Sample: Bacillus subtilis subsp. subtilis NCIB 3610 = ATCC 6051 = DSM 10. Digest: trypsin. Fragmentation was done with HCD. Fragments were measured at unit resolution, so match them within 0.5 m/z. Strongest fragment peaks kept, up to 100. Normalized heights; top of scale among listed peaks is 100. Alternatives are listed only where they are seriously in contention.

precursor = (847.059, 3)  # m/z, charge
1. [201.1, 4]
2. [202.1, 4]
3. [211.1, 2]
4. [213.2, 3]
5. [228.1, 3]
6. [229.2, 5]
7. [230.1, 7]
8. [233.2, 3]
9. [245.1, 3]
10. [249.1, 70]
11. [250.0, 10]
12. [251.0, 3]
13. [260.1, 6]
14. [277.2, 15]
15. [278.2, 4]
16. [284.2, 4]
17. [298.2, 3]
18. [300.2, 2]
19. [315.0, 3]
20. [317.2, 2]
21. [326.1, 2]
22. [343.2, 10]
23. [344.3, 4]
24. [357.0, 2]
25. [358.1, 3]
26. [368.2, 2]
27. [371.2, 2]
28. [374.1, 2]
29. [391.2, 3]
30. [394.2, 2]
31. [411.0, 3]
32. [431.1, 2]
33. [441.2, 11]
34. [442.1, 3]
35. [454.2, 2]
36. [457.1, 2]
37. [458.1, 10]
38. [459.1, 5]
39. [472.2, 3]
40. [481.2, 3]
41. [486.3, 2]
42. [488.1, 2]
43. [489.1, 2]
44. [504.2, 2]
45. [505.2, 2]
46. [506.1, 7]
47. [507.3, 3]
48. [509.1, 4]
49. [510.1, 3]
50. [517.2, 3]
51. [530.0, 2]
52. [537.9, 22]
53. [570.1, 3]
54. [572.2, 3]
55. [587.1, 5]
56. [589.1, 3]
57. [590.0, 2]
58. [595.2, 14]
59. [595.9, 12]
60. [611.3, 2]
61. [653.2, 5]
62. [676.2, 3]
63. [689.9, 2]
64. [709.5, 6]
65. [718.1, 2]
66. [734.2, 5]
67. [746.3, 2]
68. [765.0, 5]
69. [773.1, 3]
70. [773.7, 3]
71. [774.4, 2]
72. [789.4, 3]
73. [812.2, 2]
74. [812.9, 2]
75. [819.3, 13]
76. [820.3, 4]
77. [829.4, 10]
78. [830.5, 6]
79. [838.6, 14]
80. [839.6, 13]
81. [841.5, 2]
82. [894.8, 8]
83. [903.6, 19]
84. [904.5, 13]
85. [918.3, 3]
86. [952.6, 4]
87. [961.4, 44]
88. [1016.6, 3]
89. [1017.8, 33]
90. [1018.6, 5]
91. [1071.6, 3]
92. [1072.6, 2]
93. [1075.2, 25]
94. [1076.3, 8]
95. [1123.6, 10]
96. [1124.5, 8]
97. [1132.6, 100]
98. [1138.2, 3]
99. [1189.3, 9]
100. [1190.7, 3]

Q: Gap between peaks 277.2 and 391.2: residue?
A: That is a gap of 114.0, so it matches asparagine (N) (residue mass 114.0).

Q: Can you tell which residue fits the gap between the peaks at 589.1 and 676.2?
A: Here the gap is 87.1, a match for serine (S) with its residue mass of 87.0.

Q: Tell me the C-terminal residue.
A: Arginine (R)

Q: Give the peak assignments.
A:
a(2): 249.1
b(2): 277.2
y(2)-H2O: 343.2
b(3): 391.2
y(3)-NH3: 441.2
y(3)-NH3 13C: 442.1
y(3): 458.1
b(4): 506.1
y(8)²⁺: 537.9
y(4): 589.1
y(9)²⁺: 595.2
y(5): 676.2
b(6): 734.2
y(6): 789.4
y(13)²⁺: 838.6
y(14)²⁺: 903.6
y(7): 918.3
y(15)²⁺: 961.4
y(16)²⁺: 1017.8
y(17)²⁺: 1075.2
y(9): 1189.3

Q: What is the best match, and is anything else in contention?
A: YINDLDEMQIDDREISMPWR
Reliability: confident